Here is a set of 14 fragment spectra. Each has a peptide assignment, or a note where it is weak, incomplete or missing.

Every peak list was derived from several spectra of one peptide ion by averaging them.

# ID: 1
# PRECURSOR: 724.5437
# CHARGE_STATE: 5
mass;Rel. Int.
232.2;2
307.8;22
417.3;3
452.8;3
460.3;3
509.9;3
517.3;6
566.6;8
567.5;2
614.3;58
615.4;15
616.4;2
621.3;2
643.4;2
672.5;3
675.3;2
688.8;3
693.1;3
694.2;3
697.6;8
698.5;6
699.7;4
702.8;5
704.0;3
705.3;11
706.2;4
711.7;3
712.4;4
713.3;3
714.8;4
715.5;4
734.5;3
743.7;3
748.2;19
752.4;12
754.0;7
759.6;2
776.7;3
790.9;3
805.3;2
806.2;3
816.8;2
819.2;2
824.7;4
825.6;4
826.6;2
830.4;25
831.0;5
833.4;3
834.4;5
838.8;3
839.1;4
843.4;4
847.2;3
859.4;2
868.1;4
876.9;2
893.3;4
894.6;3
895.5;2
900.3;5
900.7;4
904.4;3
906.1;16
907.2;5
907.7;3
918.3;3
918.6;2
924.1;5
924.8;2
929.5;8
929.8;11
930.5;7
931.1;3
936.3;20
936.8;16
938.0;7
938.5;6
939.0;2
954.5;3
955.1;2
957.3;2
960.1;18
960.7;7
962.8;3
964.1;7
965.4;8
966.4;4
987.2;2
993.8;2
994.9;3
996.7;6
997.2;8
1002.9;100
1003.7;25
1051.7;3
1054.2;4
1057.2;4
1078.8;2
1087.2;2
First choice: IHMPAALVANLC[Carbamidomethyl]DDKYNWYYHTEAQPGLDGR (prob. 99%)
Modified residues: carbamidomethylation on C12
Molecular formula: C161H236N44O48S2
Share of listed intensity explained: 47%
Species: Rattus norvegicus
Labelled peaks: 1002.9 [b25+++]; 614.3 [y6]; 830.4 [y20+++]; 307.8 [y6++]; 936.3 [b23+++]; 960.1 [b24+++]; 906.1 [y22+++]; 615.4 [y6 isotope]; 705.3 [b18+++]; 929.8 [y23+++]; 566.6 [b11++]; 517.3 [y5]; 460.3 [y4]; 833.4 [b8]; 734.5 [b7]; 232.2 [y2]; 621.3 [b6]

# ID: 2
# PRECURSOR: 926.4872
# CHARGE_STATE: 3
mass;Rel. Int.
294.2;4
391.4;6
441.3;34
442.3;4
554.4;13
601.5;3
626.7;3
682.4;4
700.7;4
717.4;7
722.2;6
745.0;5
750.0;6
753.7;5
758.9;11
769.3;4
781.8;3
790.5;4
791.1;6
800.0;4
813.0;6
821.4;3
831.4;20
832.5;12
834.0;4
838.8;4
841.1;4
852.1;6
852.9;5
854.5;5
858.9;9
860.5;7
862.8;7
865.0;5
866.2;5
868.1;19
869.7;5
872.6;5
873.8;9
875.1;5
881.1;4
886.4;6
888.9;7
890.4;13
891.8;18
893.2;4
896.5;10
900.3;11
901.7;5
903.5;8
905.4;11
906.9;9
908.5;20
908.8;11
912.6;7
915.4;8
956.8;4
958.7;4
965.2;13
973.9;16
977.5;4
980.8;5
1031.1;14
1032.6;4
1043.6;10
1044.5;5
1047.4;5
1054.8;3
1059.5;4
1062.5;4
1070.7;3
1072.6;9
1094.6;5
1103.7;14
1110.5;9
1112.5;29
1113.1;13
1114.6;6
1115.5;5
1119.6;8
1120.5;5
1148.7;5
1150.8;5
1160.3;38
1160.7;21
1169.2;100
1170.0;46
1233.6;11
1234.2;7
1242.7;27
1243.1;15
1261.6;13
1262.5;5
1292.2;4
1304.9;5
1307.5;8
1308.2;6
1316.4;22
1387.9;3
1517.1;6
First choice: IVDLM[Oxidation]KQLDEDTVFALVNYIFFK (prob. 99%)
Modified residues: oxidation on M5
Molecular formula: C131H201N27O37S
Share of listed intensity explained: 46%
Species: Rattus norvegicus
Labelled peaks: 1169.2 [y19++ or b20++]; 1160.3 [b20-H2O++ or y19-H2O++]; 441.3 [y3 or b4]; 1112.5 [b19++]; 1242.7 [b21++]; 1316.4 [b22++]; 831.4 [y6]; 868.1 [b15++]; 973.9 [b17++]; 1103.7 [b19-H2O++]; 1031.1 [b18++]; 1261.6 [y10]; 965.2 [b17-H2O++]; 554.4 [y4]; 758.9 [b13++]; 1233.6 [b21-H2O++]; 1043.6 [y8]; 858.9 [b15-H2O++]; 1072.6 [b9]; 717.4 [y5]; 1114.6 [y9]; 1044.5 [y8 isotope]; 1115.5 [y9 isotope]; 1262.5 [y10 isotope]; 294.2 [y2]

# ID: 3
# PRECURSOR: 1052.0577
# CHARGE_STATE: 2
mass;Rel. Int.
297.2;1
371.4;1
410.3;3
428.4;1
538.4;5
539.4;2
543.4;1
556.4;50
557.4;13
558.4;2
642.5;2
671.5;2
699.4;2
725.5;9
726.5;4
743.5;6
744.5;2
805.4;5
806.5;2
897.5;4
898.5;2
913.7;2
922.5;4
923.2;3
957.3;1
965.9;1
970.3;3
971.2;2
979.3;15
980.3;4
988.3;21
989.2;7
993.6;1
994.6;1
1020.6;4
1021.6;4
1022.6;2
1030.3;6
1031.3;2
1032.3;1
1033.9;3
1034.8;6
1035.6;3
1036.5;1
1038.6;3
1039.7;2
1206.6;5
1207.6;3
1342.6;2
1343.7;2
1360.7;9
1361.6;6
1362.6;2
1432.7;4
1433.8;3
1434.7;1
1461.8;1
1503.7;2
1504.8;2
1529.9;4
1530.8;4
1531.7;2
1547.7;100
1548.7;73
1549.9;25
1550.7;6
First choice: KREEVTPPTPAPEDPAQLK (prob. 99%)
Modified residues: none
Molecular formula: C92H151N25O31
Share of listed intensity explained: 74%
Species: Rattus norvegicus
Labelled peaks: 1547.7 [b14]; 1548.7 [b14 isotope]; 556.4 [y5]; 988.3 [y18++]; 979.3 [b18++ or y18-H2O++]; 557.4 [y5 isotope]; 725.5 [b6-H2O]; 1360.7 [y13]; 1361.6 [y13 isotope]; 743.5 [b6]; 1206.6 [b11]; 538.4 [y5-H2O]; 1020.6 [b9-H2O]; 1432.7 [b13]; 897.5 [y8]; 1530.8 [b14-NH3]; 922.5 [b17++]; 1529.9 [b14-H2O]; 1038.6 [b9]; 1207.6 [b11 isotope]; 1433.8 [b13 isotope]; 671.5 [y6]; 1531.7 [b14-NH3 isotope]; 744.5 [b6 isotope]; 898.5 [y8 isotope]; 1039.7 [b9 isotope]

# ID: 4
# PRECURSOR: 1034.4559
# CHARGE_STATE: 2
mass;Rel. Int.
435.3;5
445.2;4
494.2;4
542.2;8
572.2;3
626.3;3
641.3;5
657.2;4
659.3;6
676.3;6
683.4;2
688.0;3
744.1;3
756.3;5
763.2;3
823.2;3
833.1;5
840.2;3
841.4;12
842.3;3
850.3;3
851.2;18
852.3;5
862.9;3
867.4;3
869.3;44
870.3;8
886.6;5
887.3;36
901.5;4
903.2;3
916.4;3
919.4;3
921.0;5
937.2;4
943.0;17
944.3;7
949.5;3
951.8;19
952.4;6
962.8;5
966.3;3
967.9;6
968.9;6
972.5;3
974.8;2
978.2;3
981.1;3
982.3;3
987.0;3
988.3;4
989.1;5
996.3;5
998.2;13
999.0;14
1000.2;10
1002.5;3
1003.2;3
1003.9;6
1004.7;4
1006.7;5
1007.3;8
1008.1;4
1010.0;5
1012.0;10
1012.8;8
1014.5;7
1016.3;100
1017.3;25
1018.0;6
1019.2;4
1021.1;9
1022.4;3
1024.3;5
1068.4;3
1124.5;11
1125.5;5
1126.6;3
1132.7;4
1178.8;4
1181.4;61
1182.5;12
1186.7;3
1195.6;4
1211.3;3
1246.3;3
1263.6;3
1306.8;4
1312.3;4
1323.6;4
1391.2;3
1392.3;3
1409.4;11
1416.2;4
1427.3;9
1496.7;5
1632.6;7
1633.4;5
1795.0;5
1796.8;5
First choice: LTPSELDMFPDYSYGWF (prob. 90%)
Modified residues: none
Molecular formula: C99H130N18O29S
Share of listed intensity explained: 44%
Species: Rattus norvegicus
Labelled peaks: 1016.3 [b9-H2O]; 1181.4 [y9]; 869.3 [b8-H2O]; 887.3 [b8]; 1017.3 [b9-H2O isotope]; 1182.5 [y9 isotope]; 1409.4 [b12]; 1427.3 [y11]; 870.3 [b8-H2O isotope]; 659.3 [y5]; 641.3 [b6]; 1496.7 [b13]; 756.3 [b7]; 1312.3 [y10]; 937.2 [y7]; 1246.3 [b11]; 572.2 [y4]

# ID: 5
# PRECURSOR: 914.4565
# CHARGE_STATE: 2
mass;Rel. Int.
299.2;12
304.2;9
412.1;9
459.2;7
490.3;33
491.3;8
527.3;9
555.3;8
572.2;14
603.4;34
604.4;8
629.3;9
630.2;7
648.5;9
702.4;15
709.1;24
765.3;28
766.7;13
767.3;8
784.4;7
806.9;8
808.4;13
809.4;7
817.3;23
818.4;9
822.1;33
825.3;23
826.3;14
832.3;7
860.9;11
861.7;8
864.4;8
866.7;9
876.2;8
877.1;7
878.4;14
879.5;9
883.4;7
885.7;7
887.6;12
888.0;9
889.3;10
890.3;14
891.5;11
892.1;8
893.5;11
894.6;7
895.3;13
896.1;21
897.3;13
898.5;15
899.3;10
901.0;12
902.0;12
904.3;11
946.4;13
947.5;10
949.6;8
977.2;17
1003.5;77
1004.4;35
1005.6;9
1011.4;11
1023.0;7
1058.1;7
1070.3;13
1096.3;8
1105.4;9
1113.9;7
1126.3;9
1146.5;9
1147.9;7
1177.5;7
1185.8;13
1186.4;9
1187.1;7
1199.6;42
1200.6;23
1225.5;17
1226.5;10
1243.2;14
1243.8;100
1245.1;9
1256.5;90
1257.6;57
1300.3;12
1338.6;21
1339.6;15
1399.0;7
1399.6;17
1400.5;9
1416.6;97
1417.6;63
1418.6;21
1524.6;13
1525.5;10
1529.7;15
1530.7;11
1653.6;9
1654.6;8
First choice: GQLIC[Carbamidomethyl]GPVGEDVLWER (prob. 99%)
Modified residues: carbamidomethylation on C5
Molecular formula: C80H126N22O25S
Share of listed intensity explained: 61%
Labelled peaks: 1416.6 [y12]; 1256.5 [y11]; 1003.5 [y8]; 1417.6 [y12 isotope]; 1257.6 [y11 isotope]; 1199.6 [y10]; 1004.4 [y8 isotope]; 603.4 [y4]; 822.1 [y14++]; 490.3 [y3]; 765.3 [y13++]; 709.1 [y12++ or b7-NH3]; 817.3 [y6]; 825.3 [b8]; 1200.6 [y10 isotope]; 1338.6 [b13]; 1399.6 [y12-NH3]; 1225.5 [b12]; 1529.7 [y13]; 702.4 [y5]; 1339.6 [b13 isotope]; 572.2 [b5]; 826.3 [b8 isotope]; 1524.6 [b14]; 808.4 [b8-NH3]; 946.4 [y7]; 299.2 [b3]; 1011.4 [b10]; 1530.7 [y13 isotope]; 1226.5 [b12 isotope]; 1525.5 [b14 isotope]; 304.2 [y2]; 629.3 [b6]; 1653.6 [b15]; 818.4 [y6 isotope]; 412.1 [b4]; 1126.3 [b11]; 1400.5 [y12-NH3 isotope]; 864.4 [b9-H2O]; 555.3 [b5-NH3]; 604.4 [y4 isotope]; 491.3 [y3 isotope]; 1654.6 [b15 isotope]; 809.4 [b8-NH3 isotope]

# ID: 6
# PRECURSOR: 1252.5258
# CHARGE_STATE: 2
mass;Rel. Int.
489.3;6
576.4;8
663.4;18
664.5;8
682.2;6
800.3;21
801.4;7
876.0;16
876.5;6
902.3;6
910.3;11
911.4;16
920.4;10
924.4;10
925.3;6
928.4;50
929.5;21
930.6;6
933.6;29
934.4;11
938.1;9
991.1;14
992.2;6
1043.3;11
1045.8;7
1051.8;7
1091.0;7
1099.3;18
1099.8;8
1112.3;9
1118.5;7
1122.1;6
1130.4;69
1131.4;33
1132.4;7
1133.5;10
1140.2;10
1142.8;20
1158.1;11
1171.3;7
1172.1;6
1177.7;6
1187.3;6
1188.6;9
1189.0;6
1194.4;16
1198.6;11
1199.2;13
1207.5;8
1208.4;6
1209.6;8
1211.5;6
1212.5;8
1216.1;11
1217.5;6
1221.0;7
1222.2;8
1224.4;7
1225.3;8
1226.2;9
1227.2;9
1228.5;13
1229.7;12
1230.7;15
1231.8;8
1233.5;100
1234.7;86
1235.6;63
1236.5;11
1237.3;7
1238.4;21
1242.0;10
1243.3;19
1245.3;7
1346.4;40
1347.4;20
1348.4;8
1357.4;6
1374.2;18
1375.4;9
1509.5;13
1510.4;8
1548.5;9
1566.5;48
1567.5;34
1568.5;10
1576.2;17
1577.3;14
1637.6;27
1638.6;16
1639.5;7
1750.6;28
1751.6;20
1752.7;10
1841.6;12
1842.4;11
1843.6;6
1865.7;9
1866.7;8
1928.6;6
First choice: GYSSEDDLAGYTDSDQHSSGSGLR (prob. 99%)
Modified residues: none
Molecular formula: C101H150N30O45
Share of listed intensity explained: 48%
Labelled peaks: 1130.4 [y11]; 928.4 [y9]; 1566.5 [y15]; 1346.4 [y13]; 1567.5 [y15 isotope]; 1131.4 [y11 isotope]; 933.6 [y18++]; 1750.6 [y17]; 1637.6 [y16]; 800.3 [y8]; 929.5 [y9 isotope]; 1751.6 [y17 isotope]; 1347.4 [y13 isotope]; 1243.3 [p-H2O++]; 1374.2 [b13]; 663.4 [y7]; 876.0 [y17++]; 1638.6 [y16 isotope]; 991.1 [y19++]; 1509.5 [y14]; 1841.6 [b17]; 1158.1 [b11]; 910.3 [a9 or y9-H2O]; 1842.4 [b17 isotope]; 1043.3 [y10]; 920.4 [b9-H2O]; 1140.2 [b11-H2O]; 1548.5 [y15-H2O or a15]; 1865.7 [y18]; 938.1 [b9]; 1112.3 [y11-H2O]; 1866.7 [y18 isotope]; 1510.4 [y14 isotope]; 664.5 [y7 isotope]; 576.4 [y6]; 801.4 [y8 isotope]; 1245.3 [y12]; 1928.6 [b18]; 489.3 [y5]

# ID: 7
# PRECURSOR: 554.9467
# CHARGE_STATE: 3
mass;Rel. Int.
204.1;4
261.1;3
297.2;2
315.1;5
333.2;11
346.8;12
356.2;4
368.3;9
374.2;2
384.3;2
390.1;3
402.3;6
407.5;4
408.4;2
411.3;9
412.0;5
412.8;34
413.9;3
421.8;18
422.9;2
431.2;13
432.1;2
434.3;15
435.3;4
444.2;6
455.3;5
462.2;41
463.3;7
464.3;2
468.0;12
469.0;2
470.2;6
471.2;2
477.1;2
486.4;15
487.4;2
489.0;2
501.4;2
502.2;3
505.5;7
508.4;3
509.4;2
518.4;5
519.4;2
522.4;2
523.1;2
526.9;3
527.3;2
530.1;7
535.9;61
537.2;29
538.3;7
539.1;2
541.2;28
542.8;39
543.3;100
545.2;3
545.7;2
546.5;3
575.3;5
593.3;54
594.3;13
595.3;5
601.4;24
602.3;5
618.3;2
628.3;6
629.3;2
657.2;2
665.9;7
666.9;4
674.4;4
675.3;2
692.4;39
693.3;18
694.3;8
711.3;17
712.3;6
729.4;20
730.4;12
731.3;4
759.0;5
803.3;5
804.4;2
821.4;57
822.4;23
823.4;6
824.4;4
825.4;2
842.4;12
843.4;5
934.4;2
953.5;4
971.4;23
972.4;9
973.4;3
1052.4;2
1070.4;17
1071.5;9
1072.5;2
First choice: LQDLASTIEVMEEGK (prob. 99%)
Modified residues: none
Molecular formula: C70H119N17O27S
Share of listed intensity explained: 59%
Species: Rattus norvegicus
Labelled peaks: 535.9 [b10++]; 821.4 [y7]; 593.3 [y5]; 462.2 [y4]; 692.4 [y6]; 412.8 [b8-H2O++]; 541.2 [b5]; 601.4 [b11++]; 971.4 [b9]; 822.4 [y7 isotope]; 729.4 [b7]; 693.3 [y6 isotope]; 421.8 [b8++]; 1070.4 [b10]; 711.3 [y13++ or b7-H2O]; 486.4 [b9++]; 594.3 [y5 isotope]; 346.8 [y6++]; 842.4 [b8]; 468.0 [y8++]; 333.2 [y3]; 972.4 [b9 isotope]; 1071.5 [b10 isotope]; 411.3 [y7++]; 463.3 [y4 isotope]; 444.2 [y4-H2O]; 628.3 [b6]; 470.2 [b4]; 843.4 [b8 isotope]; 204.1 [y2]; 471.2 [b4 isotope]; 934.4 [y8]; 629.3 [b6 isotope]

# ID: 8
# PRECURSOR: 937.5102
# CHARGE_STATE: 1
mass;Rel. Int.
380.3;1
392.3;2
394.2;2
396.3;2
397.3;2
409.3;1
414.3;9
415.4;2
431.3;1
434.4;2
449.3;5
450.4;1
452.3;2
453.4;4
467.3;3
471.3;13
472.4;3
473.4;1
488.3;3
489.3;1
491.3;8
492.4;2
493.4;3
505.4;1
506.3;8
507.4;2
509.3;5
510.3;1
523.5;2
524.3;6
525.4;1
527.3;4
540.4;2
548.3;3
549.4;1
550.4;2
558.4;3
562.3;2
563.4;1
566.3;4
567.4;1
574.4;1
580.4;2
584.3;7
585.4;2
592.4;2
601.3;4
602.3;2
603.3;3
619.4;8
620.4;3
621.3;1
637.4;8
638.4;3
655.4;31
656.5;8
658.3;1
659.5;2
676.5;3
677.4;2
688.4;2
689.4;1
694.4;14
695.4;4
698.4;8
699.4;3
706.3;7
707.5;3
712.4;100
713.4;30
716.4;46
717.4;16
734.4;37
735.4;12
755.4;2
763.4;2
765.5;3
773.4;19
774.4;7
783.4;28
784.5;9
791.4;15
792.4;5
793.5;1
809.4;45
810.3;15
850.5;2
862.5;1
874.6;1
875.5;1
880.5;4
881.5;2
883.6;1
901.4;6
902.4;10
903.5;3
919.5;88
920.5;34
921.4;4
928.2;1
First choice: GPAGPSGPIGK (prob. 99%)
Modified residues: none
Molecular formula: C41H68N12O13
Share of listed intensity explained: 61%
Species: Rattus norvegicus
Labelled peaks: 712.4 [y8]; 919.5 [p-H2O]; 716.4 [b9-H2O]; 734.4 [b9]; 655.4 [y7]; 713.4 [y8 isotope]; 783.4 [y9]; 773.4 [b10-H2O]; 717.4 [b9-H2O isotope]; 791.4 [b10]; 694.4 [y8-H2O]; 471.3 [y5]; 735.4 [b9 isotope]; 784.5 [y9 isotope]; 414.3 [y4]; 656.5 [y7 isotope]; 774.4 [b10-H2O isotope]; 792.4 [b10 isotope]; 695.4 [y8-H2O isotope]; 472.4 [y5 isotope]; 415.4 [y4 isotope]

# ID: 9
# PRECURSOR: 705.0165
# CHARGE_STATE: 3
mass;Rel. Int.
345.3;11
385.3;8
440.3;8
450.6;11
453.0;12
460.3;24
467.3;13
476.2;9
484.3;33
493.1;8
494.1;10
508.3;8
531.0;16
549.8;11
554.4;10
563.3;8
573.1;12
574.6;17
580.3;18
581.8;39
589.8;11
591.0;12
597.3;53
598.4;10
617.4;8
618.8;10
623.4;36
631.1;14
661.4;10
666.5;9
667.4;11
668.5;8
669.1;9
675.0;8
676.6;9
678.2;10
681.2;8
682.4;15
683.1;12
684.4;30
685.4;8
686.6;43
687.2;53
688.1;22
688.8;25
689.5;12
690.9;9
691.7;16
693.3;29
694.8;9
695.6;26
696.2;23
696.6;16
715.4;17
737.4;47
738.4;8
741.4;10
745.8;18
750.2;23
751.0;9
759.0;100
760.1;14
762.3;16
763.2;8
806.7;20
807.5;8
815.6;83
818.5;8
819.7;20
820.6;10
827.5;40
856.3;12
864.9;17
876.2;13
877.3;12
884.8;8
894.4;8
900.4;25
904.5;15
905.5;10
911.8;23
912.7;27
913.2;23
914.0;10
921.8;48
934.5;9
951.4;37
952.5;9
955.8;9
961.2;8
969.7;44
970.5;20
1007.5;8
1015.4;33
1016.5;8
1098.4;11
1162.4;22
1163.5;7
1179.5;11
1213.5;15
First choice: NGVNVISGPIFDYNYDGLR (prob. 99%)
Modified residues: none
Molecular formula: C95H141N25O30
Share of listed intensity explained: 54%
Species: Rattus norvegicus
Labelled peaks: 759.0 [y13++]; 815.6 [y14++]; 597.3 [b6]; 687.2 [y11++]; 921.8 [y16++]; 737.4 [y6]; 969.7 [b18++]; 827.5 [b15++]; 581.8 [y9++]; 951.4 [b10]; 623.4 [y5]; 484.3 [b5]; 1015.4 [y8]; 684.4 [b7]; 900.4 [y7]; 688.8 [b13++]; 460.3 [y4]; 1162.4 [y9]; 580.3 [b6-NH3]; 745.8 [b14++]; 715.4 [y12++]; 864.9 [y15++]; 467.3 [b5-NH3 or b10-H2O++]; 345.3 [y3]; 549.8 [b11++]; 667.4 [b7-NH3]; 741.4 [b8]; 598.4 [b6 isotope]; 952.5 [b10 isotope]; 476.2 [b10++]; 738.4 [y6 isotope]; 385.3 [b4]; 961.2 [b18-H2O++]; 508.3 [y8++]; 685.4 [b7 isotope]; 1016.5 [y8 isotope]; 1163.5 [y9 isotope]

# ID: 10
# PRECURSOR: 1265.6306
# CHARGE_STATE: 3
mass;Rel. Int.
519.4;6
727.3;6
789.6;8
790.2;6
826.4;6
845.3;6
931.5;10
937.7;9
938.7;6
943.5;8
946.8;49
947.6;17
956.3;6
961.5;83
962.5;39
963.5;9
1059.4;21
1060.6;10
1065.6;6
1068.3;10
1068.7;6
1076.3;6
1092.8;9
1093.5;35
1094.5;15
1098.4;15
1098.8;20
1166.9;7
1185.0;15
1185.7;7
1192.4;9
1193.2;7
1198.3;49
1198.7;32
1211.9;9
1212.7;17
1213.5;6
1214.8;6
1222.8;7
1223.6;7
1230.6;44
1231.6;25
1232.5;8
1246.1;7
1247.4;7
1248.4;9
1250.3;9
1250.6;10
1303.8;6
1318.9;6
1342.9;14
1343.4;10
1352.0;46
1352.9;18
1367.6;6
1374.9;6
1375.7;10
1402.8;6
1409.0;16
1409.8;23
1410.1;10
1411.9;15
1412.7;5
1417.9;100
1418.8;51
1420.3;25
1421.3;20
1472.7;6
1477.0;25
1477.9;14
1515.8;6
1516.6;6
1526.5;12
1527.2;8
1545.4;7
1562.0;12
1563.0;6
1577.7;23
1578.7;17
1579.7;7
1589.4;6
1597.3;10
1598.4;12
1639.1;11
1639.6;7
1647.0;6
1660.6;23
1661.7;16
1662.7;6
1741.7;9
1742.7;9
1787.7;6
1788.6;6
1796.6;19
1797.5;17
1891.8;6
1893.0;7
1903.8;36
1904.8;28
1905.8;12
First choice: NESGDVAAVIHPNLQDQDWKPLHPGDPVFVSLDGK (prob. 99%)
Modified residues: none
Molecular formula: C169H256N46O54
Share of listed intensity explained: 53%
Species: Rattus norvegicus
Labelled peaks: 1417.9 [b26++]; 961.5 [y9]; 946.8 [y17++]; 1198.3 [b33+++]; 1352.0 [y24++]; 1230.6 [y12]; 962.5 [y9 isotope]; 1903.8 [b18]; 1093.5 [b11]; 1904.8 [b18 isotope]; 1231.6 [y12 isotope]; 1477.0 [y26++]; 1420.3 [y25++]; 1577.7 [y15]; 1796.6 [b33++]; 1578.7 [y15 isotope]; 1094.5 [b11 isotope]; 1098.4 [y30+++]; 1526.5 [y27++]; 1562.0 [y28++]; 1639.1 [b30++]; 1068.3 [y19++]; 1597.3 [y29++]; 937.7 [y17-H2O++]; 789.6 [y15++]; 1246.1 [y22++]; 1647.0 [y30++]; 1589.4 [b29++]; 1515.8 [b28++]; 1367.6 [y13]; 727.3 [b8-NH3]; 826.4 [b9-NH3]; 1214.8 [b22++]; 956.3 [b10]

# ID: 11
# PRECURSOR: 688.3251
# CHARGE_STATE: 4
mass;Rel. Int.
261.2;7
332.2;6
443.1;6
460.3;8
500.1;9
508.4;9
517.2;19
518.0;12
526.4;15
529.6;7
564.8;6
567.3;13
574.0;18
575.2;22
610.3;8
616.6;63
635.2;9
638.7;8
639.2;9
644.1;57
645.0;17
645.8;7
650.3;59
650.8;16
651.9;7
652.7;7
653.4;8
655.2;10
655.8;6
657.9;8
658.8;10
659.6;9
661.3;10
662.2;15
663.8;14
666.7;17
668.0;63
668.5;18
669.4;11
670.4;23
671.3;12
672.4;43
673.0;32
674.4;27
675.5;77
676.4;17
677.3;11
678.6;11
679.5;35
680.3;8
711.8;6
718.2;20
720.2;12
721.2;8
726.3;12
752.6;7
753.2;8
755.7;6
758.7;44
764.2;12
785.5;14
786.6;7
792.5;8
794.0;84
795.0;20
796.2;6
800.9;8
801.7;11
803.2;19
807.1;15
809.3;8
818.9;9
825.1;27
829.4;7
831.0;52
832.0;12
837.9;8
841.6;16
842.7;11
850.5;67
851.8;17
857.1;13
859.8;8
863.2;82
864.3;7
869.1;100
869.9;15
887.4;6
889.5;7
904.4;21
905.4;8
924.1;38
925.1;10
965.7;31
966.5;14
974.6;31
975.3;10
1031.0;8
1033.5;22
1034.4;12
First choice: KVEEANKAEENGSEALM[Oxidation]TLDDQANK (prob. 99%)
Modified residues: oxidation on M17
Molecular formula: C111H184N32O47S
Share of listed intensity explained: 31%
Species: Rattus norvegicus
Labelled peaks: 794.0 [b15++]; 850.5 [b16++]; 616.6 [b17+++]; 650.3 [b12++ or b18+++]; 831.0 [b23+++]; 758.7 [b14++]; 924.1 [b17++]; 974.6 [b18++]; 1033.5 [y9-H2O]; 575.2 [y5]; 904.4 [y8]; 526.4 [y9++]; 1034.4 [y9-H2O isotope]; 653.4 [b6-H2O]; 905.4 [y8 isotope]; 460.3 [y4]; 1031.0 [b19++]; 261.2 [y2]; 332.2 [y3]; 887.4 [y8-NH3]; 564.8 [b10++]

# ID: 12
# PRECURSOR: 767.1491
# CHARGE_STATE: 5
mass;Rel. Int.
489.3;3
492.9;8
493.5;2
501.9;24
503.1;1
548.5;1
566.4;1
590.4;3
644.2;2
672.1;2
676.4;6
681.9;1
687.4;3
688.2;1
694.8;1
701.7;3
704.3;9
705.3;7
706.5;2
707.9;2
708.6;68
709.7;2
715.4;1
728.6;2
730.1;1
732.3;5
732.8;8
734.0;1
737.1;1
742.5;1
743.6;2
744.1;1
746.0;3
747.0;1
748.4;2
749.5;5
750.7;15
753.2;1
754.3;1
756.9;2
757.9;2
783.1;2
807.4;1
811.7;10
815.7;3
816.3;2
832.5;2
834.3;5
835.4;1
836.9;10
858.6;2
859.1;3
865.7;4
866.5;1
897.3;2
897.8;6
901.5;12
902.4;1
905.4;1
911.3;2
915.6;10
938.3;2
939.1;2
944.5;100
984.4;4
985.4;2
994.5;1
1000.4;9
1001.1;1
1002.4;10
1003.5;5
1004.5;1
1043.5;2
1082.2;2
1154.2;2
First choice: KEQEAEKVDEEEKEKTEPASEEQEPAEDTDQAR (prob. 90%)
Modified residues: none
Molecular formula: C155H247N43O70
Share of listed intensity explained: 41%
Species: Rattus norvegicus
Labelled peaks: 944.5 [b24+++]; 501.9 [y9++]; 1002.4 [y9]; 915.6 [b15++]; 1000.4 [b26+++]; 1003.5 [y9 isotope]; 834.3 [y7]; 984.4 [y9-H2O]; 590.4 [y5]; 489.3 [y4]; 816.3 [y7-H2O]; 985.4 [y9-H2O isotope]; 835.4 [y7 isotope]

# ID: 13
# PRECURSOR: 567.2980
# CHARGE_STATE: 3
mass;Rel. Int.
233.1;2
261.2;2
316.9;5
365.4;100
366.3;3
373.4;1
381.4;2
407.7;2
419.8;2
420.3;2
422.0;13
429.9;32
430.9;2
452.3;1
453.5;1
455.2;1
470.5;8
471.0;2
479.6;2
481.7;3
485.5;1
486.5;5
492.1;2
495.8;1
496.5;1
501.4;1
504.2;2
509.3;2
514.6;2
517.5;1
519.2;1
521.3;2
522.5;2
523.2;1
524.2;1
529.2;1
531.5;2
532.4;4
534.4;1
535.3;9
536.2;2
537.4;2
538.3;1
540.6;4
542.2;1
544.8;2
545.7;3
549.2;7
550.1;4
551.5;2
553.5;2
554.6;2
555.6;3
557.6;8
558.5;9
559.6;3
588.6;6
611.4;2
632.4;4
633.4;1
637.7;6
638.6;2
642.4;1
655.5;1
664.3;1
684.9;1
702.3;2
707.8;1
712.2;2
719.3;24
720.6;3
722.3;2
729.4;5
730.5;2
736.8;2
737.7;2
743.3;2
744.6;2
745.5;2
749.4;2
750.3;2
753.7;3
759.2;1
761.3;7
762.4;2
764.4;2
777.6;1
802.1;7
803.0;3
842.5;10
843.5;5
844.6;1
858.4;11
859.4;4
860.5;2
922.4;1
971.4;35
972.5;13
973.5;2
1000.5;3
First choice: MTKDSPTPLGGGRASPK (prob. 95%)
Modified residues: none
Molecular formula: C71H122N22O24S
Share of listed intensity explained: 56%
Labelled peaks: 365.4 [y8++]; 971.4 [b9]; 429.9 [b8++]; 972.5 [b9 isotope]; 422.0 [y9++]; 858.4 [b8]; 842.5 [y9]; 535.3 [a5]; 558.5 [y5]; 470.5 [y10++]; 761.3 [b7]; 729.4 [y8]; 843.5 [y9 isotope]; 859.4 [b8 isotope]; 559.6 [y5 isotope]; 762.4 [b7 isotope]; 730.5 [y8 isotope]

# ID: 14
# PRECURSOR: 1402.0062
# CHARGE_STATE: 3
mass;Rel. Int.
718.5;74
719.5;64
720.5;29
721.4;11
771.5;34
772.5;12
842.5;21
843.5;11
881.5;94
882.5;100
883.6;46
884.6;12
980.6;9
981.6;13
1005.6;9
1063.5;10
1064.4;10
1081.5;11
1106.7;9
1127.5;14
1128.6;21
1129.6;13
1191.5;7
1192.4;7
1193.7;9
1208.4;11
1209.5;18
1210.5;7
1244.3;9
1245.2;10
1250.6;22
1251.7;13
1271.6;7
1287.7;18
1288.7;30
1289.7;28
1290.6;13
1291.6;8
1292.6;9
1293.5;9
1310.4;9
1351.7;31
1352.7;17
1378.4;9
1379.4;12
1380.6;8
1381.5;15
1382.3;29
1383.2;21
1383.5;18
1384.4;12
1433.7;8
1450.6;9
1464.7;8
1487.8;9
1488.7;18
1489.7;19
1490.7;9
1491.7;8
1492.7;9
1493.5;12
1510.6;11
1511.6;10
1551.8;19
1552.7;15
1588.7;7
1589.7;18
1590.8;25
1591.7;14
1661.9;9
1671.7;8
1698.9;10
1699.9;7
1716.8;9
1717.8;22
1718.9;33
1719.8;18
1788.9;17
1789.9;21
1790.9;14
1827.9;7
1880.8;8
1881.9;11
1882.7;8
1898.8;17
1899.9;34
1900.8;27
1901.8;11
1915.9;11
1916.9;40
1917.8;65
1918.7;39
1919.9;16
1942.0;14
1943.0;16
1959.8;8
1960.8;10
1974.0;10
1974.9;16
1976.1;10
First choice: LEQGNVQLAFQSADQILEGEVHLGGQEHFYM[Oxidation]ETQSVR (prob. 60%) or another sequence or form (prob. 40%)
Labelled peaks: 882.5 [b8]; 1917.8 [y34++]; 883.6 [b8 isotope]; 1488.7 [y26++]; 1661.9 [y29++]; 1588.7 [b29++]; 1827.9 [a17]

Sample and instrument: The sample material stems from Rattus norvegicus. Peptides were fragmented with CID. Fragment m/z values are accurate only to about 0.5.